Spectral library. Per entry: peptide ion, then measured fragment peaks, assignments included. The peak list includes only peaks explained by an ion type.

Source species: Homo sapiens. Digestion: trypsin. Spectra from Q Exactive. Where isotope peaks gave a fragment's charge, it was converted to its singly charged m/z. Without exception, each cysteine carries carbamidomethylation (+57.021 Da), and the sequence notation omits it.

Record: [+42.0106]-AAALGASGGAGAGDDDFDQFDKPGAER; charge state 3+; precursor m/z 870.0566
MZ=101.071, intensity=9, ion=immonium Q
MZ=120.081, intensity=15, ion=immonium F
MZ=129.066, intensity=4, ion=internal-GA
MZ=157.098, intensity=5, ion=a2
MZ=171.114, intensity=5, ion=internal-LG
MZ=175.120, intensity=19, ion=y1
MZ=185.092, intensity=70, ion=b2
MZ=185.129, intensity=3, ion=internal-AL
MZ=216.098, intensity=7, ion=internal-GAS
MZ=226.119, intensity=5, ion=internal-PGA
MZ=228.135, intensity=19, ion=a3
MZ=242.150, intensity=6, ion=internal-ALG
MZ=244.093, intensity=3, ion=internal-DQ
MZ=256.130, intensity=100, ion=b3
MZ=313.187, intensity=3, ion=internal-AALG
MZ=341.219, intensity=8, ion=a4
MZ=369.215, intensity=35, ion=b4
MZ=426.236, intensity=44, ion=b5
MZ=432.219, intensity=3, ion=y4
MZ=497.271, intensity=12, ion=b6
MZ=529.274, intensity=43, ion=y5
MZ=657.368, intensity=23, ion=y6
MZ=919.458, intensity=4, ion=y8
MZ=1047.517, intensity=9, ion=y9
MZ=1539.663, intensity=4, ion=y13
MZ=1711.717, intensity=6, ion=y15
MZ=1839.783, intensity=7, ion=y17
MZ=2239.928, intensity=5, ion=y23
How sure: 0.99